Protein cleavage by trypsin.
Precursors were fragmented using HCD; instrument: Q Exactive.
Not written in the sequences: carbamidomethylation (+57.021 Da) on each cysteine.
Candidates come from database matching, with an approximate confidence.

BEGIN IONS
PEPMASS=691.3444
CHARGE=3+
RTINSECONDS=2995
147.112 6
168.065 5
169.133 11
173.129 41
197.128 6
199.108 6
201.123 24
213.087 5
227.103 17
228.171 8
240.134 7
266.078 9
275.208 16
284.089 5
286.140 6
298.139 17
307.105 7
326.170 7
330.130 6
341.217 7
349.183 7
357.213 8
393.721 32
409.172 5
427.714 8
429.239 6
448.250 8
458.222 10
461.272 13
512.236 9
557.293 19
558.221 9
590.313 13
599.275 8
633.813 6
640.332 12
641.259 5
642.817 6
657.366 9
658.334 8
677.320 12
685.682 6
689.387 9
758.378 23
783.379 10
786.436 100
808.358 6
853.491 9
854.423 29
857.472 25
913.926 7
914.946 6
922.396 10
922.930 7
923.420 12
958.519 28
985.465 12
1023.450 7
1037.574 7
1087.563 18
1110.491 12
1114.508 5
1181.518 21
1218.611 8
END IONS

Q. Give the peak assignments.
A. 147.11 (y1), 169.13 (internal PV-CO), 197.13 (internal PV), 199.11 (internal EP-CO), 227.10 (internal EP), 228.17 (b2), 275.21 (y2), 286.14 (internal VEG), 298.14 (internal AEP), 326.17 (internal PVE), 330.13 (internal EAE), 357.21 (b3), 393.72 (y7^2+), 427.71 (b8^2+), 429.24 (y8^2+), 458.22 (internal KEAE), 461.27 (y4), 512.24 (internal PVEGE), 557.29 (b5), 558.22 (internal PEAME), 590.31 (y5), 599.28 (b11-H2O^2+), 640.33 (internal PVEGEK), 689.39 (y6), 758.38 (y14^2+), 783.38 (b7), 786.44 (y7), 854.42 (b8), 857.47 (y8), 913.93 (y17-H2O^2+), 922.93 (y17^2+), 958.52 (y9), 985.47 (b9), 1087.56 (y10), 1114.51 (b10), 1218.61 (y11)

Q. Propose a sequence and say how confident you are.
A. VKEAEPEAMETAPVEGEKK (almost certain, 99%)

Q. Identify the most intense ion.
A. The signal at m/z 786.436 is annotated y7: the last 7 residues (PVEGEKK), charge 1+.

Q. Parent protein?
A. Uncharacterized protein (NEMVEDRAFT_v1g233881, A7RFJ9), residues 499 to 517.

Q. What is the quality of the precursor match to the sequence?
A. From the calculated m/z, 691.3454, an error of -1.4 ppm follows.